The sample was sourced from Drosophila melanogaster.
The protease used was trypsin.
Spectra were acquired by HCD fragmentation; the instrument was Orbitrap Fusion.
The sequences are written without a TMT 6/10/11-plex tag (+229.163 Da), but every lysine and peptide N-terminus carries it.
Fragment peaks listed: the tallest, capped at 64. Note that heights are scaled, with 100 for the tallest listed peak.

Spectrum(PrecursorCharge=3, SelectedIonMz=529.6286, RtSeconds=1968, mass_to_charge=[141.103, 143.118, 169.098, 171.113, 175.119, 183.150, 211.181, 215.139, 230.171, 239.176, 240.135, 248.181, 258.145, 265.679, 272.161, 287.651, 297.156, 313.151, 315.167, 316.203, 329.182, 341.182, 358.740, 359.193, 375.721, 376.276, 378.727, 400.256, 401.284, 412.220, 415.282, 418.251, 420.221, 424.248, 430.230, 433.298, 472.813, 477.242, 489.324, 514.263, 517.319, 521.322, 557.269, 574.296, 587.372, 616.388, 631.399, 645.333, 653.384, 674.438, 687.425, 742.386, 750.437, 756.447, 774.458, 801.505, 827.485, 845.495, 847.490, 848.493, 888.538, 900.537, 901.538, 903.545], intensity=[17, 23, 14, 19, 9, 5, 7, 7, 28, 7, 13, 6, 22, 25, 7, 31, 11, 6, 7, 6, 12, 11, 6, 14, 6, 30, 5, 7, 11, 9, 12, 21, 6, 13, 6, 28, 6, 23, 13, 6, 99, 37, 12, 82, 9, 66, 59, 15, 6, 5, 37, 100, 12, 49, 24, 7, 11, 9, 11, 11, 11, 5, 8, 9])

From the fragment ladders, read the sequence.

The 3+ precursor ion, m/z 529.6286, has neutral mass 1585.864 Da.

y ladder, starting at 19.018 for water plus a proton, read from the C-terminus:
y1 175.119: +156.101 = R
y? 420.221: +245.102 = a gap that may be M + N (this step gives no order)
y? 477.242: +57.021 = G
y? 574.296: +97.054 = P
y? 645.333: +71.037 = A
y? 742.386: +97.053 = P
What remains between the final y ion and the whole peptide (MH+)? 844.49 = a gap (residues unknown)

b ladder, starting at 1.007 for a proton, read from the N-terminus:
b2 418.251: +417.244 = a gap that may be G + M, or S + T, after taking off the terminal +229.16 (this step gives no order)
b3 517.319: +99.068 = V
b4 616.388: +99.069 = V
b5 687.425: +71.037 = A
b6 774.458: +87.033 = S
b7 845.495: +71.037 = A

Reading, N- to C-terminus: [417.244]VVASAPAPG[245.102]R (unresolved stretches are given as masses).

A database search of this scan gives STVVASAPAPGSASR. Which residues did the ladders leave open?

417.244 Da is [+229.1629]-ST, whose residues add up to 417.243.
245.102 Da is SAS, whose residues add up to 245.101.
Peptide mass: 1585.863 Da (calculated).

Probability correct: 99%
Identified fragments:
AP-CO internal: 141.103
VA-CO internal: 143.118
AP internal: 169.098
VA internal: 171.113
y1: 175.119
tag ion: 230.171
APA internal: 240.135
VAS internal: 258.145
y6++: 287.651
APGS internal: 313.151
VASA internal: 329.182
b2: 418.251
y4: 420.221
y5: 477.242
a3: 489.324
b3: 517.319
y6-NH3: 557.269
y6: 574.296
b4: 616.388
y7: 645.333
b5: 687.425
y8: 742.386
b6-H2O: 756.447
b6: 774.458
b7-H2O: 827.485
b7: 845.495